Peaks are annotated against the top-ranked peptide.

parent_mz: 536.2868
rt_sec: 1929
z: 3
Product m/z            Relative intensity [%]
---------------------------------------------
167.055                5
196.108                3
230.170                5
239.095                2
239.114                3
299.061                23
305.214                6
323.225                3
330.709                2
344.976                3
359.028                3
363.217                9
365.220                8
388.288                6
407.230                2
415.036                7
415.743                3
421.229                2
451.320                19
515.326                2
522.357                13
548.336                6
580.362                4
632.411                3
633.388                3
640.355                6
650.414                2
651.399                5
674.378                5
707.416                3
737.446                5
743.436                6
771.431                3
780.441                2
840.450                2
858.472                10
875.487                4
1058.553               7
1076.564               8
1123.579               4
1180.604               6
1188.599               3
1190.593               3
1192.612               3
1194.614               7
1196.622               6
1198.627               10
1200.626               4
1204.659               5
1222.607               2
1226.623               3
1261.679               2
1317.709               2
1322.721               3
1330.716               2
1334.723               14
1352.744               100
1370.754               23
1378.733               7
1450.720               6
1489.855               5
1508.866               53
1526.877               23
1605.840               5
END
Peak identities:
* 451.320 = y1
* 580.362 = y2
* 651.399 = y3
* 780.441 = y4
* 330.709 = b3²⁺
* 633.388 = y3-H2O
* 515.326 = b2-NH3
* 365.220 = b4-H3PO4²⁺
* 858.472 = b5-H3PO4
* 1058.553 = b7-H3PO4
* 632.411 = a3
* 305.214 = intact tag
Ranking:
1) [TMTpro]-RAQS[Phospho]EAEK[TMTpro], 90%
Intensity explained: 14%
Cleavages seen: 5 of 7
Protein: Moesin (Msn, P26041)
Residues: 381-388
Taxon: Mus musculus

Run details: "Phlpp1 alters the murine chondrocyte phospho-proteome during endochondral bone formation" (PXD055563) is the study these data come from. The sample under study is from Mus musculus. The peptides come from proteins digested with trypsin. The measurements were made on Orbitrap Fusion Lumos.